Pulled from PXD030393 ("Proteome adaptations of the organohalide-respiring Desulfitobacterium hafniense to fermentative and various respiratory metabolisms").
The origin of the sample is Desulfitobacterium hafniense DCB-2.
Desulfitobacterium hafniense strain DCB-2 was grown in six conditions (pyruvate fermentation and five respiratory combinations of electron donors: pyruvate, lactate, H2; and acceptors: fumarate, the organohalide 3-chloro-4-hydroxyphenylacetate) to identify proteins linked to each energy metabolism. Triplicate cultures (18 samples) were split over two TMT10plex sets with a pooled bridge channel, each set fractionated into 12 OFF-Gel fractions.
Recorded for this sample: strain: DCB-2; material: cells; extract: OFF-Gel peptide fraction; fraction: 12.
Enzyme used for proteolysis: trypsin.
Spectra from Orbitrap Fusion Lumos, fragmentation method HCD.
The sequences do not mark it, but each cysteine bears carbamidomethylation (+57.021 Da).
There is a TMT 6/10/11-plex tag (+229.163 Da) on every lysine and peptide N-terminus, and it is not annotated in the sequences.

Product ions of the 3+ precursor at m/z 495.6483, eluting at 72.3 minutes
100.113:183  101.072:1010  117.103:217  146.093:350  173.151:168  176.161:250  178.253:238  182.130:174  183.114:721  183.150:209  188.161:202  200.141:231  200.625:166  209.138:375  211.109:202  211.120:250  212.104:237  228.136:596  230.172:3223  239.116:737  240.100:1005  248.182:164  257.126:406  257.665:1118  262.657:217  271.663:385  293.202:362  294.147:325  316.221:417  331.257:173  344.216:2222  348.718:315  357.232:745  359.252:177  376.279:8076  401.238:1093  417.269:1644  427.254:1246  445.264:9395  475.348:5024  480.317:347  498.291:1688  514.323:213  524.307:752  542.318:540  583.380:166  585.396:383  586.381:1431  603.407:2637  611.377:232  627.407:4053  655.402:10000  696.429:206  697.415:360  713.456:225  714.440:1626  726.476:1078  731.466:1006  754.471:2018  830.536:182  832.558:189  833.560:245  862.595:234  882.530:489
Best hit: NTPLVQQVK
Reliability: very high, 99%
Chemical formula: C61[13C]8H119N15[15N]2O18
Theoretical neutral mass: 1483.9128 Da
Precursor error: +6.9 ppm
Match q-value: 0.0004
Protein match: GerMN domain-containing protein (Dhaf_0896, B8FY72)
Organism: Desulfitobacterium hafniense
Identified fragments: 655.40: b_4; 445.26: b_2; 376.28: y_1; 475.35: y_2; 627.41: a_4; 230.17: intact tag; 603.41: y_3; 344.22: b_1; 754.47: b_5; 417.27: a_2; 714.44: y_4-NH3; 586.38: y_3-NH3; 427.25: b_2-H2O; 726.48: a_5; 101.07: immonium Q; 731.47: y_4; 524.31: b_3-H2O; 228.14: VQ internal; 542.32: b_3; 882.53: b_6; 316.22: a_1; 257.13: QQ internal; 585.40: y_3-H2O; 200.14: VQ-CO internal; 713.46: y_4-H2O; 514.32: a_3; 830.54: y_5; 359.25: y_1-NH3